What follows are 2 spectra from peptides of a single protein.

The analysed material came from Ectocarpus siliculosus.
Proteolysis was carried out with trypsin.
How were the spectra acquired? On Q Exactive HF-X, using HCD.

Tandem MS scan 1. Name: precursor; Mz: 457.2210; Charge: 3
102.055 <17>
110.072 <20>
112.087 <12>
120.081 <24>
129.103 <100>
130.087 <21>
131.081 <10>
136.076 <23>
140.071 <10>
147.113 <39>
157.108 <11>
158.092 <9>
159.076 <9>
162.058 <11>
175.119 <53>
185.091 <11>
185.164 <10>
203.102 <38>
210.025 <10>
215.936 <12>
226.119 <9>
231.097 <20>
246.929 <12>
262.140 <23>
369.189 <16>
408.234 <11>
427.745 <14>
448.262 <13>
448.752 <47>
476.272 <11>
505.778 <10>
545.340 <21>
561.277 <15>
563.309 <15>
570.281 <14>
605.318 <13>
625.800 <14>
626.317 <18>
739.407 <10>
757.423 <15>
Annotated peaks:
m/z 147.113: y1
m/z 262.140: y2
m/z 476.272: y4
m/z 605.318: y5
m/z 570.281: y9 2+
m/z 231.097: b2
m/z 129.103: y1-H2O
m/z 130.087: y1-NH3
m/z 561.277: y9-H2O 2+
m/z 625.800: y10-H2O 2+
m/z 203.102: a2
m/z 102.055: immonium E
m/z 136.076: immonium Y
Suggested sequence: TEENYKETIDK
ID confidence: firm
Also possible: none in contention
Likely interfering peptide: RPDGSLIR/2 at m/z 457.26, with y1 175.119, b3 369.189, y5 545.340, b7 739.407, y7 757.423

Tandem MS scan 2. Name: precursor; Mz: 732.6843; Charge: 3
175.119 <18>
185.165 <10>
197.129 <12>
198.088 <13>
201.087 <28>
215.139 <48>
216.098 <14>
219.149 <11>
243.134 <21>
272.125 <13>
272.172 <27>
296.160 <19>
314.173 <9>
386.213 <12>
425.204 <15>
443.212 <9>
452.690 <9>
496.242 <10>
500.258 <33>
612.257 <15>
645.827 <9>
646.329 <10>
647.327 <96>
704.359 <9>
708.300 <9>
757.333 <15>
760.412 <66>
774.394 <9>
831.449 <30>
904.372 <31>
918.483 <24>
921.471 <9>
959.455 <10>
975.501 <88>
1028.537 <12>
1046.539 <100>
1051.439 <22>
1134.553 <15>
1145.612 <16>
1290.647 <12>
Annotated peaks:
m/z 175.119: y1
m/z 272.172: y2
m/z 386.213: y3
m/z 500.258: y4
m/z 647.327: y5
m/z 760.412: y6
m/z 831.449: y7
m/z 918.483: y8
m/z 975.501: y9
m/z 1046.539: y10
m/z 1145.612: y11
m/z 243.134: b2
m/z 314.173: b3
m/z 443.212: b4
m/z 757.333: b8
m/z 904.372: b9
m/z 1051.439: b10
m/z 1028.537: y10-H2O
m/z 296.160: b3-H2O
m/z 425.204: b4-H2O
m/z 496.242: b5-H2O
m/z 215.139: a2
m/z 198.088: AGS-H2O internal
m/z 201.087: AE internal
m/z 216.098: AGS internal
m/z 272.125: AEA internal
Suggested sequence: EIAEAGADM[Oxidation]FVAGSAIFNNPR
ID confidence: firm
Also possible: none in contention

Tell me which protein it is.
Ribulose-phosphate 3-epimerase (RPE, D8LBH8).

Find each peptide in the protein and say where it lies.
EIAEAGADMFVAGSAIFNNPR (234-254), TEENYKETIDK (255-265).

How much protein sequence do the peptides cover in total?
Coverage by residue: 32 of 276 (12%).